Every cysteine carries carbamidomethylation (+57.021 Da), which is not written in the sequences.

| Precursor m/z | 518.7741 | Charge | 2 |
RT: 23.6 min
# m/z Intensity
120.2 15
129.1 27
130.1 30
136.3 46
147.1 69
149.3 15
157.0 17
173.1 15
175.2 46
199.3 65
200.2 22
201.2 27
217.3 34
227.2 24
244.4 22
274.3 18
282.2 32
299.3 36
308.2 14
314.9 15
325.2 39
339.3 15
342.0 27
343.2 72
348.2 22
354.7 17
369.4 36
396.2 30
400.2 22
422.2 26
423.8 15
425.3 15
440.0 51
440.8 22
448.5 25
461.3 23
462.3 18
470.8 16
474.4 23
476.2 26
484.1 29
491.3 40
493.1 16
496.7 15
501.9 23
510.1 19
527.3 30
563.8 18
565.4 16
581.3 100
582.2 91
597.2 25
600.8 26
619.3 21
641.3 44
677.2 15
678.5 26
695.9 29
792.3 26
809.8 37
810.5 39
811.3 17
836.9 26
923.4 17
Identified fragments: 147.1 y1 | 343.2 y3 | 527.3 y5 | 641.3 y6 | 282.2 b3 | 396.2 b4 | 597.2 b6 | 129.1 y1-H2O | 130.1 y1-NH3 | 325.2 y3-H2O | 422.2 y4-H2O | 493.1 b5-NH3 | 677.2 b7-NH3
Possible sequences:
#1 [Gln->pyro-Glu]-QGLNNSPPVK	99%
Modifications: cyclisation to pyroglutamate on the N-terminus | Elemental formula: C45H73N13O15 | Precursor mass error: -1.2 ppm | Intensity explained: 24% | Bond coverage: 6 of 9 | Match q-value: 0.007 | Organism: Homo sapiens | Neutral mass: 1035.534 Da

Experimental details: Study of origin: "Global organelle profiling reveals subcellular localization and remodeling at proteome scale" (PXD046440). Species listed for the study: Homo sapiens and Human coronavirus OC43. The sample: strain: HEK293; material: cells. Cleaved with trypsin. Note that the data were acquired on Orbitrap Fusion Lumos with HCD fragmentation. Fragment m/z values are accurate only to about 0.5.